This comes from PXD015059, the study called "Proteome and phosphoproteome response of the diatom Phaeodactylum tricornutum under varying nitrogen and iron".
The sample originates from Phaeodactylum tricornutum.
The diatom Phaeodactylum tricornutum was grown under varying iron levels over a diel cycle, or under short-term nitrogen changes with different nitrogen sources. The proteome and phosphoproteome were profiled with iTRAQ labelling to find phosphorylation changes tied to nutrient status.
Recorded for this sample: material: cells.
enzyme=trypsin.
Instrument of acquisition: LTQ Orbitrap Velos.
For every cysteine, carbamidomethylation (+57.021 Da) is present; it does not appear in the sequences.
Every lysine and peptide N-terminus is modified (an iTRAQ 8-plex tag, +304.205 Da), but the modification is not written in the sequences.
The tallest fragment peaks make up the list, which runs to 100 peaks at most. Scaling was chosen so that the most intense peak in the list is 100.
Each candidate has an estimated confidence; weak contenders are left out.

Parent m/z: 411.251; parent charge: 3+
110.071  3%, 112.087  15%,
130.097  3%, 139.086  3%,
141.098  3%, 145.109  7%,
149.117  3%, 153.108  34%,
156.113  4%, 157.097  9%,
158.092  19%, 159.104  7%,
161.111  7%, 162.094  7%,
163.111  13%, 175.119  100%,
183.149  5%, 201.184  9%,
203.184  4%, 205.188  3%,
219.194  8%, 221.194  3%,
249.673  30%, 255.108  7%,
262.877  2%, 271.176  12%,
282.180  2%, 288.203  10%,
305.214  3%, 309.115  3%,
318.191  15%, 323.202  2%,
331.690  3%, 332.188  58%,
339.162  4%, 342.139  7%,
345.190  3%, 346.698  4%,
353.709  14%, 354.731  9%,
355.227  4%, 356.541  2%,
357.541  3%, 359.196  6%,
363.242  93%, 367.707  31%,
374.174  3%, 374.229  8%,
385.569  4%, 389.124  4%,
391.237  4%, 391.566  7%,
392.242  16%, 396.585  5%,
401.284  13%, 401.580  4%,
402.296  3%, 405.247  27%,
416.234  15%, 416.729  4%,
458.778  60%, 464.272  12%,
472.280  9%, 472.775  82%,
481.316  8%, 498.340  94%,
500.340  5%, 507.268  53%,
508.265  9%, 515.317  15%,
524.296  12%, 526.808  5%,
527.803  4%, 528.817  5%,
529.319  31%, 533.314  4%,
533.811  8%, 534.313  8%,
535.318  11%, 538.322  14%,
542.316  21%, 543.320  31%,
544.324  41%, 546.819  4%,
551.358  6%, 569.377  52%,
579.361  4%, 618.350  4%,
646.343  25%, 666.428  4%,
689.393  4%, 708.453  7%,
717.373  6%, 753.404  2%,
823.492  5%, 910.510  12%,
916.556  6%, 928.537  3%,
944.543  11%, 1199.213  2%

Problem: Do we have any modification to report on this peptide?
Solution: No modification to report.

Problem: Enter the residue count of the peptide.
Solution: Residues: 8.

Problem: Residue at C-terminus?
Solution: R = arginine.

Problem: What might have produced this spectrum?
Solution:
#1 SDRAPLLR	very high, 99%

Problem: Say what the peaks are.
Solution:
ion	m/z
y_1	175.119
y_4	498.340
y_6^2	363.242
b_6^2	472.775
b_3^2	332.188
b_2	507.268
y_5	569.377
b_7^2	529.319
b_4^2	367.707
y_4^2	249.673
precursor-H2O^3	405.247
b_3-NH3	646.343
y_1-NH3	158.092
b_1	392.242
b_5^2	416.234
immonium R-NH3	112.087
y_3	401.284
y_2-NH3	271.176
b_6	944.543
y_2	288.203
y_6-NH3^2	354.731
y_4-NH3	481.316
y_6-NH3	708.453
b_4-NH3	717.373
a_6	916.556
b_4-NH3^2	359.196
cleaved tag	305.214
internal-APL	282.180

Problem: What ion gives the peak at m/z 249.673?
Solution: The ion y_4^2 gives the peak at m/z 249.673; it corresponds to the last 4 residues (PLLR), charge 2+.